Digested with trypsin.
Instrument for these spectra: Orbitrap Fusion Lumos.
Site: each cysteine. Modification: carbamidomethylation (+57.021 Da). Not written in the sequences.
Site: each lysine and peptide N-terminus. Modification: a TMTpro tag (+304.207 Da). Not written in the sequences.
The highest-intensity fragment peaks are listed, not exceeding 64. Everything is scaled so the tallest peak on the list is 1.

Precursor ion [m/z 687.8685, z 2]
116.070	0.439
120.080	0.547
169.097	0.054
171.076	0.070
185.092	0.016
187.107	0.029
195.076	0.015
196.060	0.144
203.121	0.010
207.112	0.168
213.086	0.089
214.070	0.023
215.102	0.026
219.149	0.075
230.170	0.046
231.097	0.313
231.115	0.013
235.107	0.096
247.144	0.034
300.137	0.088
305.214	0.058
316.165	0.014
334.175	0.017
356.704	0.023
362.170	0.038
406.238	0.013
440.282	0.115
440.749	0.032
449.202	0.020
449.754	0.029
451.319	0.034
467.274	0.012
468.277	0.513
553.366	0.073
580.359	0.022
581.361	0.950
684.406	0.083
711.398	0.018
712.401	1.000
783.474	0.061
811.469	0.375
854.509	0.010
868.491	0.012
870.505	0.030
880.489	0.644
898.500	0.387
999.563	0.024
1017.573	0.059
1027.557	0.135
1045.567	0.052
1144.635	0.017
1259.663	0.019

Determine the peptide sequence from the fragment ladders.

For the precursor at m/z 687.8685 in charge state 2+, the neutral mass is 1373.722 Da.

The b-ion series, read from the N-terminus, with a start of 1.007 (one proton):
b1 468.277: +467.270 = Y with the terminal +304.21
b2 581.361: +113.084 = L/I
b3 712.401: +131.040 = M
b4 811.469: +99.068 = V
b5 898.500: +87.031 = S
b6 1045.567: +147.067 = F
b7 1144.635: +99.068 = V
b8 1259.663: +115.028 = D
From the final b ion to the full peptide (MH+, water subtracted): 97.06 = P

The matched peptide reads YIMVSFVDP and has a calculated mass of 1373.723 Da. The masses do not tell L from I, so that choice is not read from the ladders.

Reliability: 99%
Fragment matches: 712.401 is b3, 581.361 is b2, 880.489 is b5-H2O, 120.080 is Imm-F, 468.277 is b1, 116.070 is y1, 898.500 is b5, 811.469 is b4, 231.097 is y2, 207.112 is internal SF-CO, 1027.557 is b6-H2O, 440.282 is a1, 235.107 is internal SF, 213.086 is y2-H2O, 684.406 is a3, 219.149 is internal FV-CO, 553.366 is a2, 783.474 is a4, 1017.573 is a6, 305.214 is intact tag, 169.097 is internal VS-H2O, 1045.567 is b6, 362.170 is internal FVD, 247.144 is internal FV, 870.505 is a5, 187.107 is internal VS, 215.102 is internal VD, 449.202 is internal SFVD, 1259.663 is b8, 334.175 is internal VSF, 1144.635 is b7, 316.165 is internal VSF-H2O, 231.115 is internal MV, 203.121 is internal MV-CO